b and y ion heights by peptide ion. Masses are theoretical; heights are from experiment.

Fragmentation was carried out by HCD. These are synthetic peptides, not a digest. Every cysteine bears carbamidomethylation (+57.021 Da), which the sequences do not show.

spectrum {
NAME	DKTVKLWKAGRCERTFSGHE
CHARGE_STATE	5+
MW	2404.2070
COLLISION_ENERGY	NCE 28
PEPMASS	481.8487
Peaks
> 148.060;999 [y1]
> 244.129;216 [b2]
> 285.119;52 [y2]
> 343.216;74 [b6++]
> 345.177;101 [b3]
> 444.245;125 [b4]
> 469.546;224 [y12+++]
> 512.244;263 [y13+++]
> 572.340;93 [b5]
> 574.271;619 [y14+++]
> 611.965;513 [y15+++]
> 654.664;400 [y16+++]
> 707.706;246 [b18+++]
}

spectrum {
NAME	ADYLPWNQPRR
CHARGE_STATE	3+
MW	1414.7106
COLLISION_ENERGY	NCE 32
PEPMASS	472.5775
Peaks
> 175.119;66 [y1]
> 187.071;58 [b2]
> 214.640;1 [y3++]
> 278.669;2 [y4++]
> 331.220;1 [y2]
> 335.691;16 [y5++]
> 350.135;89 [b3]
> 428.273;19 [y3]
> 428.730;67 [y6++]
> 463.219;2 [b4]
> 477.257;999 [y7++]
> 533.799;148 [y8++]
> 556.331;6 [y4]
> 615.331;169 [y9++]
> 670.374;18 [y5]
> 672.844;47 [y10++]
> 856.454;10 [y6]
> 953.506;17 [y7]
}

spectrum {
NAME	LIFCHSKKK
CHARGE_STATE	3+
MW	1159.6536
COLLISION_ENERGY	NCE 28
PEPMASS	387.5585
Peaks
> 147.113;333 [y1]
> 394.216;169 [y6++]
> 467.750;999 [y7++]
> 490.335;151 [y4]
> 524.292;236 [y8++]
> 627.394;256 [y5]
}

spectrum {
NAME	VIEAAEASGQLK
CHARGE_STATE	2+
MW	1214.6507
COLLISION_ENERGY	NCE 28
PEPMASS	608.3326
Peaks
> 147.113;126 [y1]
> 213.160;508 [b2]
> 260.197;57 [y2]
> 342.202;191 [b3]
> 388.255;16 [y3]
> 413.239;82 [b4]
> 445.277;119 [y4]
> 484.277;43 [b5]
> 502.256;19 [y10++]
> 532.309;203 [y5]
> 558.798;24 [y11++]
> 603.346;293 [y6]
> 613.319;32 [b6]
> 684.356;29 [b7]
> 732.389;284 [y7]
> 771.388;18 [b8]
> 803.426;377 [y8]
> 874.463;424 [y9]
> 1003.505;999 [y10]
> 1069.552;24 [b11]
> 1116.589;42 [y11]
}

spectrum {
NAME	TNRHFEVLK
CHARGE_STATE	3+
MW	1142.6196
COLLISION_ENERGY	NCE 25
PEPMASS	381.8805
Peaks
> 147.113;320 [y1]
> 216.098;11 [b2]
> 255.133;191 [b4++]
> 260.197;135 [y2]
> 318.192;100 [y5++]
> 328.667;132 [b5++]
> 359.265;122 [y3]
> 372.199;81 [b3]
> 386.721;27 [y6++]
> 393.188;999 [b6++]
> 442.722;951 [b7++]
> 464.772;64 [y7++]
> 488.308;168 [y4]
> 499.264;151 [b8++]
> 509.258;297 [b4]
> 521.793;166 [y8++]
> 635.376;150 [y5]
> 656.326;34 [b5]
> 785.369;172 [b6]
> 884.437;174 [b7]
}

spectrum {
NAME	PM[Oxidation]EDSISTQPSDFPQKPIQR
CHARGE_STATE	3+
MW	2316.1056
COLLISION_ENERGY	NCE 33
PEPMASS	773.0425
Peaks
> 175.119;162 [y1]
> 245.095;468 [b2]
> 257.161;11 [y4++]
> 303.178;47 [y2]
> 321.208;13 [y5++]
> 374.138;194 [b3]
> 385.238;15 [y6++]
> 433.764;476 [y7++]
> 489.165;429 [b4]
> 507.298;372 [y8++]
> 513.314;897 [y4]
> 564.812;42 [y9++]
> 576.197;269 [b5]
> 608.328;19 [y10++]
> 641.409;212 [y5]
> 656.854;721 [y11++]
> 689.281;175 [b6]
> 720.883;42 [y12++]
> 769.468;177 [y6]
> 771.407;49 [y13++]
> 776.313;83 [b7]
> 814.923;159 [y14++]
> 866.521;999 [y7]
> 871.465;48 [y15++]
> 877.361;30 [b8]
> 914.981;63 [y16++]
> 972.495;44 [y17++]
> 1005.419;97 [b9]
> 1013.589;323 [y8]
> 1037.016;85 [y18++]
> 1110.534;33 [y19++]
> 1128.616;117 [y9]
> 1215.648;103 [y10]
> 1304.531;29 [b12]
> 1312.701;701 [y11]
> 1440.759;25 [y12]
> 1628.839;32 [y14]
}

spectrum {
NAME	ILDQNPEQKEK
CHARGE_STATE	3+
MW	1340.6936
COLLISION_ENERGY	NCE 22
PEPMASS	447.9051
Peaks
> 147.113;10 [y1]
> 227.175;106 [b2]
> 266.658;3 [y4++]
> 276.155;6 [y2]
> 342.202;9 [b3]
> 379.706;35 [y6++]
> 404.250;5 [y3]
> 436.727;16 [y7++]
> 470.261;4 [b4]
> 500.757;69 [y8++]
> 532.309;19 [y4]
> 533.780;1 [b9++]
> 558.270;999 [y9++]
> 584.304;13 [b5]
> 598.301;3 [b10++]
> 614.812;769 [y10++]
> 661.352;4 [y5]
> 681.357;2 [b6]
> 758.404;39 [y6]
> 810.399;2 [b7]
> 872.447;16 [y7]
> 938.458;1 [b8]
> 1000.506;1 [y8]
}

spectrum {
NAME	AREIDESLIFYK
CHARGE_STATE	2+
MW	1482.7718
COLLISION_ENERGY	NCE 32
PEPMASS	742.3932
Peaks
> 147.113;522 [y1]
> 228.146;45 [b2]
> 310.176;833 [y2]
> 357.188;28 [b3]
> 401.190;47 [b7++]
> 457.245;576 [y3]
> 457.733;106 [b8++]
> 470.272;31 [b4]
> 514.275;63 [b9++]
> 570.329;93 [y4]
> 585.299;331 [b5]
> 587.809;13 [b10++]
> 669.340;10 [b11++]
> 683.413;21 [y5]
> 714.342;111 [b6]
> 770.445;41 [y6]
> 801.374;306 [b7]
> 899.487;84 [y7]
> 914.458;986 [b8]
> 1014.514;39 [y8]
> 1027.542;999 [b9]
> 1127.598;17 [y9]
> 1174.610;659 [b10]
> 1256.641;29 [y10]
> 1337.674;170 [b11]
}

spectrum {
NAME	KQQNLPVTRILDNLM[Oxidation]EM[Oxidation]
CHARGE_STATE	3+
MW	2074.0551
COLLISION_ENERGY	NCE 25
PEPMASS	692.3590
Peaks
> 166.053;629 [y1]
> 295.096;446 [y2]
> 442.131;235 [y3]
> 499.262;17 [b4]
> 533.312;49 [b9++]
> 555.215;38 [y4]
> 589.854;61 [b10++]
> 612.346;36 [b5]
> 646.396;283 [b11++]
> 669.258;42 [y5]
> 683.839;30 [y11++]
> 703.909;137 [b12++]
> 760.931;261 [b13++]
> 784.285;42 [y6]
> 808.468;32 [b7]
> 817.473;573 [b14++]
> 890.991;999 [b15++]
> 955.512;593 [b16++]
}

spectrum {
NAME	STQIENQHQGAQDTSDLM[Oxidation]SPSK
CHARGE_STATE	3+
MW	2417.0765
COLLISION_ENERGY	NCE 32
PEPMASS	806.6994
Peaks
> 147.113;125 [y1]
> 189.087;404 [b2]
> 234.145;171 [y2]
> 317.146;567 [b3]
> 331.198;999 [y3]
> 418.230;701 [y4]
> 430.230;184 [b4]
> 559.272;73 [b5]
> 562.260;59 [b10++]
> 565.265;326 [y5]
> 678.349;356 [y6]
> 793.376;285 [y7]
> 801.374;50 [b7]
> 809.362;337 [y15++]
> 880.408;436 [y8]
> 930.413;147 [y17++]
> 938.433;41 [b8]
> 981.456;339 [y9]
> 994.934;337 [y18++]
> 1051.476;328 [y19++]
> 1066.491;105 [b9]
> 1096.483;353 [y10]
> 1115.506;62 [y20++]
> 1123.513;41 [b10]
> 1194.550;61 [b11]
> 1224.541;120 [y11]
> 1295.578;92 [y12]
> 1322.608;31 [b12]
> 1352.600;279 [y13]
> 1480.658;77 [y14]
> 1617.717;30 [y15]
}

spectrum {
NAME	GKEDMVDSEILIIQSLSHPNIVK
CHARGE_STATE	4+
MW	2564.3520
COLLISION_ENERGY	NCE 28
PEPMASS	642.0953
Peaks
> 147.113;65 [y1]
> 186.124;54 [b2]
> 246.181;40 [y2]
> 412.575;27 [y11+++]
> 430.193;30 [b4]
> 450.270;41 [y12+++]
> 487.964;63 [y13+++]
> 496.205;62 [b9++]
> 497.788;76 [y9++]
> 552.747;58 [b10++]
> 561.234;108 [b5]
> 561.817;280 [y10++]
> 570.361;124 [y5]
> 609.290;46 [b11++]
> 618.359;866 [y11++]
> 636.026;28 [y17+++]
> 660.302;97 [b6]
> 674.901;999 [y12++]
> 707.420;51 [y6]
> 731.443;835 [y13++]
> 775.329;90 [b7]
> 787.985;247 [y14++]
> 794.452;122 [y7]
> 829.919;87 [b15++]
> 852.506;58 [y15++]
> 862.361;66 [b8]
> 896.022;40 [y16++]
> 953.536;73 [y17++]
> 991.404;401 [b9]
> 994.568;123 [y9]
> 1104.488;263 [b10]
> 1122.627;63 [y10]
> 1217.572;99 [b11]
> 1330.656;29 [b12]
}

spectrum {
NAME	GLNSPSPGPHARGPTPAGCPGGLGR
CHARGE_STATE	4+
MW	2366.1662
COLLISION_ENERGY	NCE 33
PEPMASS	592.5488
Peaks
> 171.113;273 [b2]
> 175.119;24 [y1]
> 232.140;21 [y2]
> 278.664;400 [y6++]
> 285.156;98 [b3]
> 345.224;13 [y3]
> 358.679;29 [y7++]
> 372.188;77 [b4]
> 402.246;71 [y4]
> 459.267;177 [y5]
> 469.241;4 [b5]
> 471.235;94 [y10++]
> 472.733;8 [b10++]
> 520.932;14 [y16+++]
> 532.274;7 [b17+++]
> 553.283;59 [y17+++]
> 556.320;710 [y6]
> 572.290;52 [y18+++]
> 598.796;7 [y13++]
> 604.641;999 [y19+++]
> 614.813;60 [b13++]
> 633.652;211 [y20+++]
> 636.976;96 [b20+++]
> 666.003;474 [y21+++]
> 676.846;34 [y14++]
> 695.013;286 [y22+++]
> 710.347;10 [b8]
> 712.365;71 [y15++]
> 712.685;10 [b23+++]
> 713.863;18 [b15++]
> 716.351;37 [y7]
> 733.028;126 [y23+++]
> 773.372;71 [y8]
> 780.894;41 [y16++]
> 807.400;36 [b9]
> 826.419;19 [b18++]
> 829.421;101 [y17++]
> 844.409;22 [y9]
> 857.931;94 [y18++]
> 906.458;394 [y19++]
> 941.462;72 [y10]
> 949.974;119 [y20++]
> 954.960;23 [b20++]
> 998.500;151 [y21++]
> 1042.510;8 [y11]
> 1196.584;7 [y13]
> 1228.618;9 [b13]
}

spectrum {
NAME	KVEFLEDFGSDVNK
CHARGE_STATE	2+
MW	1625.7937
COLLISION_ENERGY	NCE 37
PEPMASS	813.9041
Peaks
> 147.113;276 [y1]
> 228.171;172 [b2]
> 261.156;999 [y2]
> 357.213;226 [b3]
> 360.224;323 [y3]
> 475.251;191 [y4]
> 504.282;125 [b4]
> 562.283;185 [y5]
> 617.366;150 [b5]
> 619.305;377 [y6]
> 746.408;102 [b6]
> 766.373;406 [y7]
> 861.435;227 [b7]
> 881.400;244 [y8]
> 1008.504;65 [b8]
> 1010.443;211 [y9]
> 1065.525;29 [b9]
> 1123.527;153 [y10]
> 1152.557;20 [b10]
> 1267.584;172 [b11]
> 1270.595;94 [y11]
> 1366.652;18 [b12]
> 1399.638;115 [y12]
> 1498.706;45 [y13]
}